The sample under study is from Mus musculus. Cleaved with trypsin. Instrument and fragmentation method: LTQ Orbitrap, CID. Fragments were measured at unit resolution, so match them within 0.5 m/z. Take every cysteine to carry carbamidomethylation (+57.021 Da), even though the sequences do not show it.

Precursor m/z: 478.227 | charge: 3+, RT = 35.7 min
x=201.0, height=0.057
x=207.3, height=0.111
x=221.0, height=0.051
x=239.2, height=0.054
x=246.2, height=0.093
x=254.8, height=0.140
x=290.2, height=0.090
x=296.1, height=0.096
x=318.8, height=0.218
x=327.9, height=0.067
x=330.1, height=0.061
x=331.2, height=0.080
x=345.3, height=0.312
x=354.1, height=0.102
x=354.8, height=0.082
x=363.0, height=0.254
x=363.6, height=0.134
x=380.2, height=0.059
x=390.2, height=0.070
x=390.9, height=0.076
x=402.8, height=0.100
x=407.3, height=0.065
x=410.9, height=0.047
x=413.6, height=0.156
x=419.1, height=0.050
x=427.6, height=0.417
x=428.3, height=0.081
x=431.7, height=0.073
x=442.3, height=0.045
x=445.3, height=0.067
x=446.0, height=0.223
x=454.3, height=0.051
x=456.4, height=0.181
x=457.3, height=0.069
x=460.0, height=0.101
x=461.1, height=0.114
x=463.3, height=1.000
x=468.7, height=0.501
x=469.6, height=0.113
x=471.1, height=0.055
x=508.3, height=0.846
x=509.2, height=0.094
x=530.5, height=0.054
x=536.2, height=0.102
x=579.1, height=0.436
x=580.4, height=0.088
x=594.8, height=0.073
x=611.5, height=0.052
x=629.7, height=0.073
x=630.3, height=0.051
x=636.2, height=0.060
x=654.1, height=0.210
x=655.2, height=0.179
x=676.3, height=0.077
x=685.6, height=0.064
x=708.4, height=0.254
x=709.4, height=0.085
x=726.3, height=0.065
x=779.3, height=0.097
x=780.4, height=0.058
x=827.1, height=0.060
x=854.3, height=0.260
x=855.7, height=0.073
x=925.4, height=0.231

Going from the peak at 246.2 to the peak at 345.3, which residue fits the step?
The distance between the peaks is 99.1, which fits the residue mass of valine (V), 99.1.

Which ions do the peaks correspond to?
463.3 -> b9²⁺ | 508.3 -> y4 | 579.1 -> y5 | 427.6 -> b8²⁺ | 345.3 -> y3 | 854.3 -> b8 | 708.4 -> y6 | 363.0 -> b7²⁺ | 925.4 -> b9 | 318.8 -> b6-H2O²⁺ | 654.1 -> b6 | 779.3 -> y7 | 509.2 -> y4 13C | 246.2 -> y2 | 290.2 -> y5²⁺ | 709.4 -> y6 13C | 354.8 -> y6²⁺ | 390.2 -> y7²⁺ | 636.2 -> b6-H2O | 780.4 -> y7 13C

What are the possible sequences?
PDPDTQAEAYVAR
Confidence: 99%

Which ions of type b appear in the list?
b6, b7, b8 and b9.

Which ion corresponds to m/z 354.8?
At m/z 354.8 the ion is y6²⁺, which denotes the last 6 residues (EAYVAR), charge 2+.

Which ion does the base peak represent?
m/z 463.3 is assigned as b9²⁺, that is, the first 9 residues (PDPDTQAEA), charge 2+.